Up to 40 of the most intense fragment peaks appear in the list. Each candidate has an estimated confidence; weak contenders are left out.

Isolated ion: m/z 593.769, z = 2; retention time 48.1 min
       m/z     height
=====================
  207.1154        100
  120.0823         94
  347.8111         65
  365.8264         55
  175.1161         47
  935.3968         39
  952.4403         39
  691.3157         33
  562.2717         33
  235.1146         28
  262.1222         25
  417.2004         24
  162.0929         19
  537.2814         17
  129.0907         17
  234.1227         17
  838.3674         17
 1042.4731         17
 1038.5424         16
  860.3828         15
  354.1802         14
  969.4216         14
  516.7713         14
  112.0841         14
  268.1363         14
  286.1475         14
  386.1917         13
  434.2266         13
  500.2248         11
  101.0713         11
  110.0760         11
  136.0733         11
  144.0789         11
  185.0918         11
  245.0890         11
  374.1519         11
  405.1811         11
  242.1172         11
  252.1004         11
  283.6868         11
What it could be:
1. SFNFEQMQR [99%]
Formula: C51H75N15O16S; Intensity explained: 46%; Cleavages seen: 6 of 8; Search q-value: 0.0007; From protein: asparagine synthase (glutamine-hydrolyzing) (Cgl2196, Q8NNK1); Protein's organism: Corynebacterium glutamicum; Observed mass: 1185.523 Da
Assignments:
101.0713  imm Q
120.0823  imm F
175.1161  y1
207.1154  a2
286.1475  y2-NH3
434.2266  y3
562.2717  y4
691.3157  y5
838.3674  y6
935.3968  y7-NH3
952.4403  y7

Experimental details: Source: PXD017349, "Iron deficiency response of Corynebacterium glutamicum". The sample was obtained from Corynebacterium glutamicum ATCC 13032. Experimental condition: strain: ATCC 13032; genotype: wild type; material: cells; medium: glucose minimal medium; time: late exponential phase; treatment: regular iron; dose: 36 µM iron. Peptides were generated by digestion with trypsin. The instrument in this experiment was TripleTOF 6600.